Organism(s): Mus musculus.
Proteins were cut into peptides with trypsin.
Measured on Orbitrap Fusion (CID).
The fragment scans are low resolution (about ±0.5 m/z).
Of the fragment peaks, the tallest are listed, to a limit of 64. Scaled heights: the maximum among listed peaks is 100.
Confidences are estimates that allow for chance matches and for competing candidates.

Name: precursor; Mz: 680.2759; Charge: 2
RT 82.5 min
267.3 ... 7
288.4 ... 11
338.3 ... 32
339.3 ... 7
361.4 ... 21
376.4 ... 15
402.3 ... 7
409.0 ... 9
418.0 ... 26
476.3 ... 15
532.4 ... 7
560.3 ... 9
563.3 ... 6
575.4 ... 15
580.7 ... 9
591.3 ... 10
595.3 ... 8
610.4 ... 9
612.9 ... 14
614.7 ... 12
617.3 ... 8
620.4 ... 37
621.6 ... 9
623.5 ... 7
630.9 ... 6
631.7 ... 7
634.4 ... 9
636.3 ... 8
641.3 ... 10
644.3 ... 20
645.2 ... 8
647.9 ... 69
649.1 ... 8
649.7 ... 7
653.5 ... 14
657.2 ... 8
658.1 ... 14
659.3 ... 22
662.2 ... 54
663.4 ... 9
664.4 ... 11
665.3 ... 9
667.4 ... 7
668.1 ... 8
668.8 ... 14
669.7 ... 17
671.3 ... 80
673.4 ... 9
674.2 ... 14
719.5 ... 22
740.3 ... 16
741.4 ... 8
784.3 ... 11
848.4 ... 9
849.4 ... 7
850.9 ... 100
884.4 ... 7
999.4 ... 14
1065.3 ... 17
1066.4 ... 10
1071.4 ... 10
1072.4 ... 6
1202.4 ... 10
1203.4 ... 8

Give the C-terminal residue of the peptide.
R, arginine.

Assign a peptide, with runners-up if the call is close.
MYGC[Carbamidomethyl]EVGSDWR, very high, 99%

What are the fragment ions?
267.3: a2, 361.4: y2, 476.3: y3, 563.3: y4, 614.7: y10 2+, 620.4: y5, 621.6: y5 13C, 641.3: b5, 671.3: precursor-H2O 2+, 719.5: y6, 740.3: b6, 741.4: b6 13C, 848.4: y7, 884.4: b8, 999.4: b9, 1065.3: y9, 1066.4: y9 13C

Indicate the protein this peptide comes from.
H-2 class I histocompatibility antigen, K-K alpha chain (H2-K1, P04223), residues 119 to 129; number of other genes with the same peptide: 2.

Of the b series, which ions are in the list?
b5, b6, b8 and b9.

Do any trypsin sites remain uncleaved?
No, none.